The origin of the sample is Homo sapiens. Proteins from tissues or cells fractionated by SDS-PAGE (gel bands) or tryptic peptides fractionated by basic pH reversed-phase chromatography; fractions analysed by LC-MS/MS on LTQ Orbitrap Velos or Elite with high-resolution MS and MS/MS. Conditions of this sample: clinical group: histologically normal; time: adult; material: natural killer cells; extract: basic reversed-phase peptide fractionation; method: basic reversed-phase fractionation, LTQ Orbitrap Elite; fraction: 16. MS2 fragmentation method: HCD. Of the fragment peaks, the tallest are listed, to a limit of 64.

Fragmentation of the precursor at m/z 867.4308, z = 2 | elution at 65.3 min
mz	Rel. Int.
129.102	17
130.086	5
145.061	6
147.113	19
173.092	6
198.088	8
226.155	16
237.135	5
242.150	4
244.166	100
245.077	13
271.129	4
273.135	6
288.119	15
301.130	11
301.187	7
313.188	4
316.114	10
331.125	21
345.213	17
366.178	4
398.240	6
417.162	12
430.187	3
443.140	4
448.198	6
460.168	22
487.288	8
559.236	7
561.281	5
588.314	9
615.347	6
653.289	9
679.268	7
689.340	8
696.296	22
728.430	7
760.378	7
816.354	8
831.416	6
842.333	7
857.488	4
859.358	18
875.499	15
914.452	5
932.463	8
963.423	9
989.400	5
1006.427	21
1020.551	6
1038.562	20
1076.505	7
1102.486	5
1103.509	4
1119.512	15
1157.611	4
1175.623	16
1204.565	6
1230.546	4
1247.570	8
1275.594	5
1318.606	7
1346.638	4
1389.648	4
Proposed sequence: (+43.01)-TADEVHYFLQAATPK (high)
Molecular formula: C78H116N20O25 | Mass error: +2.9 ppm | Explained intensity: 78% | Protein: Pleckstrin (PLEK, P08567) | Precursor neutral mass: 1732.847 Da
Ions assigned: 129.102 = y1-H2O; 130.086 = y1-NH3; 145.061 = b1; 147.113 = y1; 173.092 = int. AT; 198.088 = b2-H2O; 226.155 = y2-H2O; 237.135 = int. VH; 242.150 = int. LQ; 244.166 = y2; 245.077 = int. DE; 273.135 = int. HY-CO; 301.130 = int. HY; 313.188 = int. LQA; 316.114 = int. ADE; 331.125 = b3; 345.213 = y3; 366.178 = int. EVH; 398.240 = y4-H2O; 430.187 = b7++; 448.198 = int. HYF; 460.168 = b4; 487.288 = y5; 559.236 = b5; 561.281 = int. HYFL; 588.314 = y10++; 615.347 = y6; 696.296 = b6; 728.430 = y7; 857.488 = y8-H2O; 859.358 = b7; 875.499 = y8; 1006.427 = b8; 1020.551 = y9-H2O; 1038.562 = y9; 1119.512 = b9; 1157.611 = y10-H2O; 1175.623 = y10; 1230.546 = b10-NH3; 1247.570 = b10; 1318.606 = b11; 1389.648 = b12